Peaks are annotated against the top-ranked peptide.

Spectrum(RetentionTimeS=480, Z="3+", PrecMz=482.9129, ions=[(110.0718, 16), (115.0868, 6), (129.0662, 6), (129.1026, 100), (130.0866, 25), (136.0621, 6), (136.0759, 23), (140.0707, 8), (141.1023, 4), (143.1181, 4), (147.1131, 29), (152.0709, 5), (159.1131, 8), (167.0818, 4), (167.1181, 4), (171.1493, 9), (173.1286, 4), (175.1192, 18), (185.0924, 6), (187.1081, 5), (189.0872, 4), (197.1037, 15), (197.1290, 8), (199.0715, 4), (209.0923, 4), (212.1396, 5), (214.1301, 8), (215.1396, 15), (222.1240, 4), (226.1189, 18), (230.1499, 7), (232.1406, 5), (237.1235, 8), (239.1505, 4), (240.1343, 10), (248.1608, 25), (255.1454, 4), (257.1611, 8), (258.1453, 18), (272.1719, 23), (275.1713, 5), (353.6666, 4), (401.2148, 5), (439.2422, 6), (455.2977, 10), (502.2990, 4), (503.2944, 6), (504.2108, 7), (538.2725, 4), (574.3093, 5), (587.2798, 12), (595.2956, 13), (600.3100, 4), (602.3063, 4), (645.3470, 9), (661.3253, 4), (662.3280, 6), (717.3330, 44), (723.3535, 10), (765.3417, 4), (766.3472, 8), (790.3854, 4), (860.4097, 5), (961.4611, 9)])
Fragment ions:
mz,ion
147.1131,y1 +K
275.1713,y2 +Q
502.2990,y4 +NI
860.4097,y7 +DQD
961.4611,y8 +T
602.3063,y10++ +NK
187.1081,b2 +VS
129.1026,y1-H2O
130.0866,y1-NH3
257.1611,y2-H2O
258.1453,y2-NH3
226.1189,b3-H2O
159.1131,a2
Candidate sequences:
* VSGNKTDQDNIQK | 99%
Mods: none
Calculated monoisotopic mass: 1445.7110 Da
Neutral mass: 1445.717 Da

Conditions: The sample was prepared from Mus musculus. Conditions of this sample: strain: C57BL/6J; material: isolated lung alveolar type 2 cells; genotype: wild type (WT/CreERT). Proteolytic enzyme: trypsin. Which instrument and fragmentation? Q Exactive HF and HCD.